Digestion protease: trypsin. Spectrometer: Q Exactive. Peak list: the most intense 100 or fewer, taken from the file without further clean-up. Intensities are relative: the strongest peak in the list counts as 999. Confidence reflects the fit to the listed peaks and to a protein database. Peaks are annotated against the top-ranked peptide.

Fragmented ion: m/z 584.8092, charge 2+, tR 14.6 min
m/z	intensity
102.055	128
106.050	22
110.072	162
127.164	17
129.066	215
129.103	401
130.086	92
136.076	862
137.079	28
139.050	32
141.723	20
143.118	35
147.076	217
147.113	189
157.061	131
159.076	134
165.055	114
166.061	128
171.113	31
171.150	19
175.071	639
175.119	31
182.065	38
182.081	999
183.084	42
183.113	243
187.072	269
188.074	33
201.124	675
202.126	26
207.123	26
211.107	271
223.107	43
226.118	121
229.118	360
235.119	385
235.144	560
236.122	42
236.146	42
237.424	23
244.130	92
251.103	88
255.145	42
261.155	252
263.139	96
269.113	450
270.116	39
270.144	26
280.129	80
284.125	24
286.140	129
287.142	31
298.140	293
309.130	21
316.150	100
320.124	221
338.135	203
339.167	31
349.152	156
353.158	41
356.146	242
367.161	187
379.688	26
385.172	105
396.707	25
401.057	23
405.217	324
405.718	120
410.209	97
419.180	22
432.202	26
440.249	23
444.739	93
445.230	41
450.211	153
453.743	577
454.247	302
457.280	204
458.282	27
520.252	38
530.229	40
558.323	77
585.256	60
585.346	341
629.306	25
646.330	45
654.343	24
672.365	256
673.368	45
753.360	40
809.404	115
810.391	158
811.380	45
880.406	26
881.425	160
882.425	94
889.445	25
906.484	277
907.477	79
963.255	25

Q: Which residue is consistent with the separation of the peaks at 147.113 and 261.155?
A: Gap of 114.042 observed, consistent with residue mass 114.043 for asparagine (N).

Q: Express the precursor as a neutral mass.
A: Subtract 1.00728 from the m/z and multiply the result by 2: 1167.604 Da.

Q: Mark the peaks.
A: y1 +K 147.113, y2 +N 261.155, y4 +PV 457.280, y5 +T 558.323, y6 +N 672.365, y7^2 +H 405.217, y8 +P 906.484, y8^2 453.743, b2 +VY 263.139, b7 809.404, y1-H2O 129.103, y1-NH3 130.086, y2-NH3 244.130, y4-NH3 440.249, y7-NH3^2 396.707, y8-NH3 889.445, y8-H2O^2 444.739, y8-NH3^2 445.230, a2 235.144, int HNT 353.158, int PHNT 450.211, int PHNTPV 646.330, immonium H 110.072, immonium Y 136.076, immonium Y+i 137.079, a2+i 236.146, y7^2+i 405.718, y8^2+i 454.247, y4+i 458.282, y6+i 673.368

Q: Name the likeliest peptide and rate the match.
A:
1) VYPHNTPVNK (firm, 99%)

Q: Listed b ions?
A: b2 and b7.

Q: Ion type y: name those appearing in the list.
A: y1, y2, y4, y5, y6, y7 and y8.

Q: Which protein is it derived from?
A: Asparagine synthetase [glutamine-hydrolyzing] 1 (Os03g0291500, Q10MX3), residues 485 to 494 (shared; other genes: 1).